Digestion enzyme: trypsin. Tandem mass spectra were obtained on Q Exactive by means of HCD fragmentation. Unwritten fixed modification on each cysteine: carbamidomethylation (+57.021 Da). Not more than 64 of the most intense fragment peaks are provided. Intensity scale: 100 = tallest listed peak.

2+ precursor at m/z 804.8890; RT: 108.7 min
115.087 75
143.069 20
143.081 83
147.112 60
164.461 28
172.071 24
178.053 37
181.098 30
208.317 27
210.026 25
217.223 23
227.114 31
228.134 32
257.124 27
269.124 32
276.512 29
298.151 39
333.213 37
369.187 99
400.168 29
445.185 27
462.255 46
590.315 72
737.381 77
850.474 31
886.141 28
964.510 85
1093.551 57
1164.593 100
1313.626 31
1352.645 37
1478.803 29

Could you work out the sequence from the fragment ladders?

The precursor has m/z 804.8890 and charge 2+, which gives a neutral mass of 1607.763 Da.

y series from the C-terminal end, starting value H2O + H+ (19.018):
y1 147.112: +128.094 = K
y3 333.213: +186.101 = perhaps S + V (order unknown)
y4 462.255: +129.042 = E
y5 590.315: +128.060 = Q
y6 737.381: +147.066 = F
y7 850.474: +113.093 = L/I
y8 964.510: +114.036 = N
y9 1093.551: +129.041 = E
y10 1164.593: +71.042 = A
y12 1352.645: +188.052 = perhaps G + M (order unknown)
Gap from the last y ion to MH+: 256.13 = maybe Q + Q

The b ions, taken from the N-terminus, build up from a proton (1.007):
b2 143.081: +142.074 = maybe A + A
b ion 257.124: +114.043 = maybe N, or G + G
b ion 445.185: +188.061 = perhaps G + M, or S + T (order unknown)

Result: <142.074><114.043><188.061>AENLFQE<186.101>K, incomplete where a mass is shown. L = Leu or Ile.

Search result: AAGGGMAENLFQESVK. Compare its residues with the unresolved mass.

142.074: AA, 142.074 by calculation
114.043: GG, 114.043 by calculation
188.061: GM, 188.062 by calculation
186.101: SV, 186.100 by calculation
The peptide's calculated mass is 1607.761 Da.

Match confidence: very high, 99%
Explained peaks: y1 147.11, y3 333.21, y4 462.26, y5 590.32, y6 737.38, y7 850.47, y8 964.51, y9 1093.55, y10 1164.59, y12 1352.65, b2 143.08, b4 257.12, b6 445.19, a2 115.09, internal GGG 172.07, internal NL 228.13